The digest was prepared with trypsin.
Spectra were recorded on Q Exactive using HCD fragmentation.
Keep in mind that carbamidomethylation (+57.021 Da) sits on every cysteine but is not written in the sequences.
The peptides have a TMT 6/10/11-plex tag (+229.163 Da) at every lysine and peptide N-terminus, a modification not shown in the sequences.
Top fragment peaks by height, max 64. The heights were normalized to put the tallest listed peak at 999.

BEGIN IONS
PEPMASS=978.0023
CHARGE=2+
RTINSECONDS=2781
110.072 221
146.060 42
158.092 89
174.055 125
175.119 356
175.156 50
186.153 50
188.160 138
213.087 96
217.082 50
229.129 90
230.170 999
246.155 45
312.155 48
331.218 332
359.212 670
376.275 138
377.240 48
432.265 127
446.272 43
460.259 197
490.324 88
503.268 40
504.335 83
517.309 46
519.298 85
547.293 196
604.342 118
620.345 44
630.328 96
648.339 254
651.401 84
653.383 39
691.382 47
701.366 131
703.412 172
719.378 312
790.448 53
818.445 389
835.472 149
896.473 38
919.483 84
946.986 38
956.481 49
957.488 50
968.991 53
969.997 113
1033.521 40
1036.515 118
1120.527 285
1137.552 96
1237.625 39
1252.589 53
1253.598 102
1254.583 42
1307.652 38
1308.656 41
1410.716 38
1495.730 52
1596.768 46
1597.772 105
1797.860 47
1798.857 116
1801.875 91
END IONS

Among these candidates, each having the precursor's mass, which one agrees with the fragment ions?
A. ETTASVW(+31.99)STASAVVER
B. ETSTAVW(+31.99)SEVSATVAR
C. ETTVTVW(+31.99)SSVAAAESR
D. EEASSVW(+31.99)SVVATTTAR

The answer is ETSTAVW(+31.99)SEVSATVAR, option B. How many b and y ions match? 10 for A, 18 for B, 5 for C and 5 for D.

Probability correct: 0.90
Fragment matches:
- 158.092: y1-NH3
- 175.119: y1
- 217.082: internal SE
- 229.129: y2-NH3
- 230.170: cleaved tag
- 246.155: y2
- 331.218: a1
- 359.212: b1
- 432.265: a2
- 446.272: y4
- 460.259: b2
- 517.309: y5
- 519.298: a3
- 547.293: b3
- 604.342: y6
- 620.345: a4
- 630.328: b4-H2O
- 648.339: b4
- 691.382: a5
- 701.366: b5-H2O
- 703.412: y7
- 719.378: b5
- 790.448: a6
- 818.445: b6
- 919.483: y9
- 968.991: precursor-H2O 2+
- 1036.515: b7
- 1120.527: y10-NH3
- 1137.552: y10
- 1252.589: b9
- 1307.652: y12
- 1308.656: y12 iso1
- 1495.730: y14